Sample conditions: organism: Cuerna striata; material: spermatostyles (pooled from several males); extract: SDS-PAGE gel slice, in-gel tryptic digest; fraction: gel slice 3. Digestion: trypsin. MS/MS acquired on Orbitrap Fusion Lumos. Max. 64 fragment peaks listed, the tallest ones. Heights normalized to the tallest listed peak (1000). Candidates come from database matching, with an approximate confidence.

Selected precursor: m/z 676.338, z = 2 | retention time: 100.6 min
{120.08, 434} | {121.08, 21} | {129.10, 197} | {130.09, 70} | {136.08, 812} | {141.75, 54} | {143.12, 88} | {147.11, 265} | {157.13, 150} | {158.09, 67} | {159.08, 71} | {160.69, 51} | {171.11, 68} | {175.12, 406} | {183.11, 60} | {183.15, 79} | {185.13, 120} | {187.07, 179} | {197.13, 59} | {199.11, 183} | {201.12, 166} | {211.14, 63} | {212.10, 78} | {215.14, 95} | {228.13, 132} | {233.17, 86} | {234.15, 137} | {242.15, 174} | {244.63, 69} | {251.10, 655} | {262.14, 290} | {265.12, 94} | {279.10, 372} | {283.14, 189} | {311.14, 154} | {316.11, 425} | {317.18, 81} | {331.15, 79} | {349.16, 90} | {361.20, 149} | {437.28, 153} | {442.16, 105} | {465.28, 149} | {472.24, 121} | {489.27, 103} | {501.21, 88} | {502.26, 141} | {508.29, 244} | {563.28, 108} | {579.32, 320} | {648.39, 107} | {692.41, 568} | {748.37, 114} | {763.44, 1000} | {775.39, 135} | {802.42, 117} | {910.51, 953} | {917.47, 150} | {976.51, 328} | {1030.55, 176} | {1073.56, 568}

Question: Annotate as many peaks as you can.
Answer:
763.44,y7
910.51,y8
136.08,Imm-Y
251.10,a2
692.41,y6
1073.56,y9
175.12,y1
279.10,b2
579.32,y5
508.29,y4
283.14,YF-CO internal
311.14,YF internal
157.13,AL-CO internal
185.13,AL internal
442.16,b3
143.12,AV-CO internal
171.11,AV internal
158.09,y1-NH3

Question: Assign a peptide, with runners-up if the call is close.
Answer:
1. DYYFALAYAVR - 99%

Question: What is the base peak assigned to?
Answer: Ion: y7. m/z: 763.44. Corresponds to the last 7 residues (ALAYAVR), charge 1+.

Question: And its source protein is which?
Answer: Alpha-1,4 glucan phosphorylase (g.41785, A0A1B6EN98, Cuerna arida), residues 51 to 61.

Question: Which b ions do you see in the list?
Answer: b2 and b3.

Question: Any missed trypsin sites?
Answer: The peptide contains none.